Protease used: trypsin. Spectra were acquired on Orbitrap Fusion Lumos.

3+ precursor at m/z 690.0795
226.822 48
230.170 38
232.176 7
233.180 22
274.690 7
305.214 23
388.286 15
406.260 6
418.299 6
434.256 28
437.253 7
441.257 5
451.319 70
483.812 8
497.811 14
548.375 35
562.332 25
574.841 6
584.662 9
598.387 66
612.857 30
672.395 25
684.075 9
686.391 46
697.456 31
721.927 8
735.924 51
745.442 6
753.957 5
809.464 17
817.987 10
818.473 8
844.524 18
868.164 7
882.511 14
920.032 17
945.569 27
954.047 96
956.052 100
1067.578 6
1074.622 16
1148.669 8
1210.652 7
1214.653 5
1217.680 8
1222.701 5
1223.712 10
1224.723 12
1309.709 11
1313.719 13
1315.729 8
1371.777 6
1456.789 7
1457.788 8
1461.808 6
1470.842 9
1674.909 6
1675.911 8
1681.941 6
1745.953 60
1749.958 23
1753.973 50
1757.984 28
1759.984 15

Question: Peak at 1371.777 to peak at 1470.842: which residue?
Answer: Measured gap 99.065 versus residue mass 99.068: a match to valine (V).

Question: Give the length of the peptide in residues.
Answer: The peptide is 9 residues long.

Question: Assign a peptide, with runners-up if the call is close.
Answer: (tmtpro)-EQK(tmtpro)ETFVFK(tmtpro) (prob. 0.99)

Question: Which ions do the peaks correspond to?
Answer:
m/z 451.319: y1
m/z 598.387: y2
m/z 735.924: b7(2+)
m/z 686.391: b6(2+)
m/z 697.456: y3
m/z 612.857: b5(2+)
m/z 434.256: b1
m/z 945.569: y5
m/z 562.332: b4(2+)
m/z 305.214: intact tag
m/z 844.524: y4
m/z 809.464: b8(2+)
m/z 1074.622: y6
m/z 497.811: b3(2+)
m/z 817.987: y8(2+)
m/z 1470.842: b7
m/z 684.075: prec-H2O(3+)
m/z 1371.777: b6
m/z 745.442: y7-NH3(2+)
m/z 406.260: a1
m/z 753.957: y7(2+)